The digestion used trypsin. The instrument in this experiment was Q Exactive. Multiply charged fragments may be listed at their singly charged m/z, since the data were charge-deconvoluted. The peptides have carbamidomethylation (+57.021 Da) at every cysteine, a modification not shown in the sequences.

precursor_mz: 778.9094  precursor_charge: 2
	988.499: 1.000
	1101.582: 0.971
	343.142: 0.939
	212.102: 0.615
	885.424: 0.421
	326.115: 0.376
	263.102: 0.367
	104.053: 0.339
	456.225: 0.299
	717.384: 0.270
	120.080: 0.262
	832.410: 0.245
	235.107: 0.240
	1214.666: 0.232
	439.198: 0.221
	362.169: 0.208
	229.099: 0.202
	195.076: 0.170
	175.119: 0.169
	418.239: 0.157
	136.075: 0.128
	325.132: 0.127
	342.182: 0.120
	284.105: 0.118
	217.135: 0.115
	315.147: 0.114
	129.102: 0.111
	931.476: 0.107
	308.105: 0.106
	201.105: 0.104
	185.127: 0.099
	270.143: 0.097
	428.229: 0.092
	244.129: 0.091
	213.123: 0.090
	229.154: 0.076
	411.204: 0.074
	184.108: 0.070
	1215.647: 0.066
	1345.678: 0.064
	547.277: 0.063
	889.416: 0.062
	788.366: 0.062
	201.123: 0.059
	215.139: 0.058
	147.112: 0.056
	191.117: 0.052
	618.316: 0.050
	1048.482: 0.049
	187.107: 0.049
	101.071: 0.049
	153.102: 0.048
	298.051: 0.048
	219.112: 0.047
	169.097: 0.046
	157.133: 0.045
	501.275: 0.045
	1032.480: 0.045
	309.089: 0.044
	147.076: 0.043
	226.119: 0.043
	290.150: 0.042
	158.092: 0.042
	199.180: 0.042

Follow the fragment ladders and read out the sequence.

For the precursor at m/z 778.9094 in charge state 2+, the neutral mass is 1555.804 Da.

y series, reading in from the C-terminus, initial value water plus a proton (19.018):
y1 175.119: +156.101 = R
y 418.239: +243.120 = a gap, perhaps D + K, or G + W, or R + S
y 547.277: +129.038 = E
y 618.316: +71.039 = A
y 717.384: +99.068 = V
y 832.410: +115.026 = D
y 931.476: +99.066 = V
y 988.499: +57.023 = G
y 1101.582: +113.083 = L/I
y 1214.666: +113.084 = L/I
Difference between MH+ and the last y ion: 342.15 = an unassigned stretch

The b series is read from the N-terminus and starts from a proton (1.007):
b2 212.102: +211.095 = a gap, perhaps N + P
b3 343.142: +131.040 = M
b4 456.225: +113.083 = L/I

These steps get as far as {211.095}MLLGVDVAE{243.120}R, leaving the gaps open. I and L are not distinguished.

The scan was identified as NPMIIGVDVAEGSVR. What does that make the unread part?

- NP: calculated 211.096, observed 211.095
- GSV: calculated 243.122, observed 243.120
Whole peptide: calculated 1555.803 Da, measured 1555.804.

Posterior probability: 99%
Peak labels:
988.50 y10
1101.58 y11
343.14 b3
212.10 b2
326.12 b3-NH3
104.05 imm M
456.23 b4
717.38 y7
832.41 y8
1214.67 y12
439.20 b4-NH3
229.10 int PM
195.08 b2-NH3
175.12 y1
418.24 y4
325.13 b3-H2O
342.18 int PMI
315.15 a3
931.48 y9
201.11 int PM-CO
428.23 a4
244.13 int GSV
184.11 a2
547.28 y5
618.32 y6
187.11 int SV
169.10 int SV-H2O
226.12 int GSV-H2O
158.09 y1-NH3